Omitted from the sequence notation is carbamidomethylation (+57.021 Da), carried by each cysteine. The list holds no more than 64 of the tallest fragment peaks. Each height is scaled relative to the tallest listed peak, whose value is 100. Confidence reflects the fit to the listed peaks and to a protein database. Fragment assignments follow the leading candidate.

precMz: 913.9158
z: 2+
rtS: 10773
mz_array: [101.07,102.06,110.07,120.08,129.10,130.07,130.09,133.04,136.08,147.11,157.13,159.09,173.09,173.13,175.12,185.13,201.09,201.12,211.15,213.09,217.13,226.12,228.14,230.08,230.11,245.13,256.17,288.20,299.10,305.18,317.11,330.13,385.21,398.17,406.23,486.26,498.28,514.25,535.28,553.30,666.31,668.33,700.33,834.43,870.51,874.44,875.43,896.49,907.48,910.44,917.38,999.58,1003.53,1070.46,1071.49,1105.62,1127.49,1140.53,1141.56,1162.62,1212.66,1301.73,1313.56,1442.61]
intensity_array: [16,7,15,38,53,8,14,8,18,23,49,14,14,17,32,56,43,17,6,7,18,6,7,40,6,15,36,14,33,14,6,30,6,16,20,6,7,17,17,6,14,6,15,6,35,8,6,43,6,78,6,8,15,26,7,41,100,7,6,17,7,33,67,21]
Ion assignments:
147.11,y1+ +K
305.18,y3+ +SA
406.23,y4+ +T
535.28,y5+ +E
666.31,y6+ +M
910.44,y8+ +PF
1070.46,y9+ +C
1127.49,y10+ +G
1313.56,y11+ +W
1442.61,y12+ +E
185.13,b2+ +AL
256.17,b3+ +A
385.21,b4+ +E
514.25,b5+ +E
700.33,b6+ +W
917.38,b8+ +GC
129.10,y1-H2O+
130.09,y1-NH3+
201.12,y2-NH3+
157.13,a2+
173.09,int. AE-CO
201.09,int. AE
217.13,int. PF-CO
245.13,int. PF
330.13,int. AEE
102.06,Imm-E
120.08,Imm-F
133.04,Imm-C(cam)
159.09,Imm-W
First choice: ALAEEWGCPFMETSAK, 70% / ALAQ(deam)EWGCPFMETSAK, 20%

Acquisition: The analysed material came from Homo sapiens. The sample: material: cell line; strain: IGROV1. Cleaved with trypsin. MS2 fragmentation method: HCD.